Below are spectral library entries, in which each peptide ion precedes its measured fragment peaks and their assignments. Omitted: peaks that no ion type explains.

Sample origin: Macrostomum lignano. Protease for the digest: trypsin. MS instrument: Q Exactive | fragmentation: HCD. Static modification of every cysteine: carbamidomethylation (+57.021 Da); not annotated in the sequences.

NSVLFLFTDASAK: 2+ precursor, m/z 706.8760
{120.081, 23} [F immonium]
{129.103, 6} [y1-H2O]
{130.086, 5} [y1-NH3]
{147.113, 10} [y1]
{159.113, 3} [SV-CO internal]
{174.087, 28} [a2]
{184.072, 19} [b2-H2O]
{185.165, 9} [VL-CO internal]
{187.108, 6} [SV internal]
{202.083, 61} [b2]
{213.160, 6} [VL internal]
{218.150, 8} [y2]
{233.165, 17} [LF-CO internal]
{261.160, 25} [LF internal]
{273.156, 15} [a3]
{282.181, 2} [SVL-H2O internal]
{283.140, 61} [b3-H2O]
{284.124, 16} [b3-NH3]
{287.174, 2} [y3-H2O]
{288.119, 4} [TDA internal]
{300.191, 4} [SVL internal]
{301.151, 100} [b3]
{305.182, 16} [y3]
{346.140, 2} [FTD-H2O internal]
{358.208, 4} [y4-H2O]
{360.228, 5} [VLF internal]
{364.149, 7} [FTD internal]
{374.244, 4} [LFL internal]
{376.219, 29} [y4]
{396.225, 2} [b4-H2O]
{397.208, 7} [b4-NH3]
{414.235, 12} [b4]
{435.187, 6} [FTDA internal]
{491.246, 16} [y5]
{543.292, 4} [b5-H2O]
{592.294, 25} [y6]
{739.363, 45} [y7]
{852.447, 38} [y8]
{981.506, 4} [y9-H2O]
{999.515, 49} [y9]
{1094.594, 2} [y10-H2O]
{1112.600, 41} [y10]
{1211.668, 6} [y11]
How sure: confident, 99%